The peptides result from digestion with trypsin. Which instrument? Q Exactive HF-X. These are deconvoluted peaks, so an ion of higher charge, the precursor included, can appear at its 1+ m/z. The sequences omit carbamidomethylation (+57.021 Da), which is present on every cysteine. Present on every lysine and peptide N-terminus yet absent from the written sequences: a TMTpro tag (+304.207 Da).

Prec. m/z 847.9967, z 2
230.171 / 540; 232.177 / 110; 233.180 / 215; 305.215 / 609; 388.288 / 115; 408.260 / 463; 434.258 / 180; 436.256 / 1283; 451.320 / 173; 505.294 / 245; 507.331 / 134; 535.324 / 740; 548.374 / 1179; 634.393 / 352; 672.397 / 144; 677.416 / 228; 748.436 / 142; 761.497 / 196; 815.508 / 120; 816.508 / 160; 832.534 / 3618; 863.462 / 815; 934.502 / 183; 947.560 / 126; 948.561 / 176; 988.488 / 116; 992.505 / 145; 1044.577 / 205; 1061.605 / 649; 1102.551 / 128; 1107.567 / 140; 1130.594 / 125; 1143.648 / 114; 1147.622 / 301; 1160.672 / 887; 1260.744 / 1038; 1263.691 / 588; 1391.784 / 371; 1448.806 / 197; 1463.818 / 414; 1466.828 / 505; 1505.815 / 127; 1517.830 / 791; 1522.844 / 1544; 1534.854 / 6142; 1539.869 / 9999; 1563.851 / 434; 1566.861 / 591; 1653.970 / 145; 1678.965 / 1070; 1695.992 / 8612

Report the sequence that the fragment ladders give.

The neutral mass is 1693.979 Da for the 2+ precursor at m/z 847.9967.

y series, reading in from the C-terminus, initial value water plus a proton (19.018):
y1 451.320: +432.302 = K(+304.21)
y2 548.374: +97.054 = P
y4 761.497: +213.123 = possibly G + R, or N + V (order not shown)
y5 832.534: +71.037 = A
y6 947.560: +115.026 = D
y7 1061.605: +114.045 = N
y8 1160.672: +99.067 = V
The whole peptide (MH+) lies 534.31 above the last y ion, matching possibly E + T, or M + V, after taking off the terminal +304.21 (order not shown)

b ladder, starting at 1.007 for a proton, read from the N-terminus:
b1 436.256: +435.249 = M with the terminal +304.21
b2 535.324: +99.068 = V
b3 634.393: +99.069 = V
b4 748.436: +114.043 = N
b5 863.462: +115.026 = D
b6 934.502: +71.040 = A
b8 1147.622: +213.120 = possibly G + R, or N + V (order not shown)
The last b ion falls 529.35 short of MH+ minus water, which corresponds to possibly K(+304.21) + P (order not shown)

What the steps support is MVVNDA<gap 213.120>PK; they leave the rest open.

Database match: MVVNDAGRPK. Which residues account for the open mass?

GR weighs 213.123, for the gap of 213.120.
The peptide's calculated mass is 1693.979 Da.

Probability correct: 0.99
Explained peaks: y5 (832.534); b1 (436.256); y2 (548.374); y8 (1160.672); b5 (863.462); b2 (535.324); y7 (1061.605); intact tag (305.215); a1 (408.260); b3 (634.393); b8 (1147.622); y7-NH3 (1044.577); y4 (761.497); b6 (934.502); y1 (451.320); b4 (748.436); a2 (507.331); y6 (947.560); b8-NH3 (1130.594); y5-NH3 (815.508); y8-NH3 (1143.648)